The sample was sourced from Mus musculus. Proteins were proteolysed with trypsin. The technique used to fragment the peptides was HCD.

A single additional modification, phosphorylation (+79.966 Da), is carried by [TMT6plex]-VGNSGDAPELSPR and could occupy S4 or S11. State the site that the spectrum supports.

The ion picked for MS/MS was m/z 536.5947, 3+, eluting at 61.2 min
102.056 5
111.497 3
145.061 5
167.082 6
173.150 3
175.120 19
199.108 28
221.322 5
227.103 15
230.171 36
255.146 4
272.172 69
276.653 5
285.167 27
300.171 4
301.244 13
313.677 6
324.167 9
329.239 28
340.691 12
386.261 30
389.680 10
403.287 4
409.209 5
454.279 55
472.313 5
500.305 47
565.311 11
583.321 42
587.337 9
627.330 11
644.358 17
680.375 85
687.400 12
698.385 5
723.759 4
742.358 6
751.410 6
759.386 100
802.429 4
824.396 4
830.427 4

The evidence from y6^2+ at 389.680, b5 at 644.358 and b6 at 759.386 fits S11 and not S4. The modified residue is S11: [TMT6plex]-VGNSGDAPELS[Phospho]PR.

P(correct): 0.99
Fragment assignments:
mz,ion
175.120,y1
272.172,y2
389.680,y6^2+
329.239,b1
386.261,b2
500.305,b3
587.337,b4
644.358,b5
759.386,b6
830.427,b7
255.146,y2-NH3
454.279,y4-H3PO4
583.321,y5-H3PO4
680.375,y6-H3PO4
340.691,y6-H3PO4^2+
751.410,y7-H3PO4
627.330,b5-NH3
742.358,b6-NH3
301.244,a1
472.313,a3
802.429,a7
145.061,SG internal
199.108,PE-CO internal
227.103,PE internal
102.056,immonium E
230.171,whole tag